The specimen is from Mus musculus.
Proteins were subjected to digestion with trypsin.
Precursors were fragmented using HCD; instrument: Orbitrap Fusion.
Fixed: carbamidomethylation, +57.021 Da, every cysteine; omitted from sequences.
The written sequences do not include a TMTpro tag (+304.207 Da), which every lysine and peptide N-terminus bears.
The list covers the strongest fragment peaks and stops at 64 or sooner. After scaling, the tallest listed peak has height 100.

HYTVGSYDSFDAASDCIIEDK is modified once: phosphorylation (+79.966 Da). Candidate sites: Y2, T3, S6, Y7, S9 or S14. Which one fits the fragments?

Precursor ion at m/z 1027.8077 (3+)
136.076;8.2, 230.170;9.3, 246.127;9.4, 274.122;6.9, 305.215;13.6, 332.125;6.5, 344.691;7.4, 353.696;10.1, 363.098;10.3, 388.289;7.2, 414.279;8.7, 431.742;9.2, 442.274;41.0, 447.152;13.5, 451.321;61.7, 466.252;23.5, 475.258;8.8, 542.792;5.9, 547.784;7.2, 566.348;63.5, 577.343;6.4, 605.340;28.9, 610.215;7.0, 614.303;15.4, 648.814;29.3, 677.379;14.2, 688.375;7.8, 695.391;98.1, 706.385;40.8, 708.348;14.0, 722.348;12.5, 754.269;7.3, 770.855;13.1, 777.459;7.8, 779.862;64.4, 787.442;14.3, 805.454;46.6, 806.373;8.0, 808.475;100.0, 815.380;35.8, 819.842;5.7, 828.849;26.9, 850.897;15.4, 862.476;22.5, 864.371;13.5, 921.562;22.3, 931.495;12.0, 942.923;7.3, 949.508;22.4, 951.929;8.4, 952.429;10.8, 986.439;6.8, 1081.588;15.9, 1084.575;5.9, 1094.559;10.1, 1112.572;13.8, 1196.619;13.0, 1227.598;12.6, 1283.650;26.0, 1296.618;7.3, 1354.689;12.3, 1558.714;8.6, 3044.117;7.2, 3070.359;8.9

S9 carries the modification: HYTVGSYDS[Phospho]FDAASDCIIEDK. b8^2 at 614.303, b7 at 1112.572 and b8 at 1227.598 will fit S9 but will not fit Y7. What is seen for b8^2 at 614.303, b6 at 949.508 and b7 at 1112.572 fits S9 and does not fit S6. The site that agrees with b11^2 at 828.849, b12^2 at 864.371 and y8 at 1283.650 is S9 and not S14.

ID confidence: 0.99
Interpreted peaks:
ion	m/z
y1 +K	451.321
y2 +D	566.348
y3 +E	695.391
y4 +I	808.475
y5 +I	921.562
y6 +C	1081.588
y7 +D	1196.619
y8 +S	1283.650
y9 +A	1354.689
b1 +H	442.274
b2 +Y	605.340
b3 +T	706.385
b3^2	353.696
b4 +V	805.454
b5 +G	862.476
b5^2	431.742
b6 +S	949.508
b6^2	475.258
b7 +Y	1112.572
b8 +D	1227.598
b8^2	614.303
b11^2 +S[Phospho]FD	828.849
b12^2 +A	864.371
y3-H2O	677.379
b3-H2O	688.375
b3-H2O^2	344.691
b4-H2O	787.442
b6-H2O	931.495
b6-H2O^2	466.252
b7-H2O	1094.559
b7-H2O^2	547.784
b9-H3PO4	1296.618
b9-H3PO4^2	648.814
b10-H3PO4^2	722.348
b11-H3PO4	1558.714
b11-H3PO4^2	779.862
b11-H2O^2	819.842
b12-H3PO4^2	815.380
b13-H3PO4^2	850.897
b15-H3PO4^2	951.929
a1	414.279
a2	577.343
a4	777.459
a7	1084.575
int(CI-CO)	246.127
int(CI)	274.122
int(SDC)	363.098
immonium Y	136.076
whole tag	305.215
b15-H3PO4^2 isotope	952.429